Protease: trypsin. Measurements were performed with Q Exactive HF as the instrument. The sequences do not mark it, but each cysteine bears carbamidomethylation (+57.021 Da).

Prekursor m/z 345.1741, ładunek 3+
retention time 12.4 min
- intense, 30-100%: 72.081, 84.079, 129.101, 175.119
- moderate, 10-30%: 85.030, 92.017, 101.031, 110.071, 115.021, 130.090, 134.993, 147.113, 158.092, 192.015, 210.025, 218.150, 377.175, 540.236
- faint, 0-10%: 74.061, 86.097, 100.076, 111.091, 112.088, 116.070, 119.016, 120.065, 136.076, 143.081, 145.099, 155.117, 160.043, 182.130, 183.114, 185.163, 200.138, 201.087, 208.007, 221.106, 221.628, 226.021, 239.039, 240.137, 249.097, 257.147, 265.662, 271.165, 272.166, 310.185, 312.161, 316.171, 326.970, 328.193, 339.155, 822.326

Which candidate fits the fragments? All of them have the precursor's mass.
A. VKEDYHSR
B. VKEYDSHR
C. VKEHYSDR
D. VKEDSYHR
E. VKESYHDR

Answer: C
Matches (b and y ions) = 2 for A, 2 for B, 4 for C, 2 for D and 2 for E.

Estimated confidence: confident
Assignments: 72.081 (imm. V); 110.071 (imm. H); 112.088 (imm. R-NH3); 136.076 (imm. Y); 158.092 (y1-NH3+); 175.119 (y1+); 339.155 (y5++); 377.175 (y3+); 540.236 (y4+)